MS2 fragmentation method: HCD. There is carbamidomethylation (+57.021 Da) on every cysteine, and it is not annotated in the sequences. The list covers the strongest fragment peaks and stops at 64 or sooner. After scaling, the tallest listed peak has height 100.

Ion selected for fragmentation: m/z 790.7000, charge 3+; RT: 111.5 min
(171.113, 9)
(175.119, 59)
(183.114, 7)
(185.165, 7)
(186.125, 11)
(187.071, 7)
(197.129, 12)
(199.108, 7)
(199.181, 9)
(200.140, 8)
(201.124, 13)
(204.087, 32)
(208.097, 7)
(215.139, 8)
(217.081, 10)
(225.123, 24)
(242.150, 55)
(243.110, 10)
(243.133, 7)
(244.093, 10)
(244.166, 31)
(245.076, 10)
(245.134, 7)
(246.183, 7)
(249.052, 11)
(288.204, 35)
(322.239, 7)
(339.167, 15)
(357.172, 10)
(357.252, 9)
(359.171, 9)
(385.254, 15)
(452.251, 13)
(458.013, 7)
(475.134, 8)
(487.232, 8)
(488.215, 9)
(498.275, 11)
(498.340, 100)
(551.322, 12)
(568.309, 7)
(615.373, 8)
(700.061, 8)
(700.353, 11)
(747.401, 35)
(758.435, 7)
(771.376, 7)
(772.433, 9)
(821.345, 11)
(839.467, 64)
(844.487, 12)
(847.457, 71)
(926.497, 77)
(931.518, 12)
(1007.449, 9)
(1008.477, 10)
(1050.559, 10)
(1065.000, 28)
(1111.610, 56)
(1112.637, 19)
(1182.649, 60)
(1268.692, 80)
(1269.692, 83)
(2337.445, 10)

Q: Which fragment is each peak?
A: {"175.119": "y1", "288.204": "y2", "385.254": "y3", "498.340": "y4", "839.467": "y7", "926.497": "y8", "1111.610": "y10", "1182.649": "y11", "242.150": "b2", "225.123": "b2-NH3", "339.167": "b3-H2O", "186.125": "internal GK", "215.139": "internal EL-CO", "217.081": "internal DE-CO", "243.133": "internal EL", "244.093": "internal QD", "245.076": "internal DE", "475.134": "internal DDED"}

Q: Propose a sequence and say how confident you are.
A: LQDDEDDDELAGKSPEDLPLR
Assignment confidence: 0.90

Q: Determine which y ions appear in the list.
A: y1, y2, y3, y4, y7, y8, y10 and y11.

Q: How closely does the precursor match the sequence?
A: Calculated m/z: 790.7030; error: -3.7 ppm.

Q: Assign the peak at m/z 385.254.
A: Identity of m/z 385.254: y3 - the last 3 residues (PLR), charge 1+.

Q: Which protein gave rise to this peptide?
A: Wolframin (WFS1, O76024), residues 265 to 285.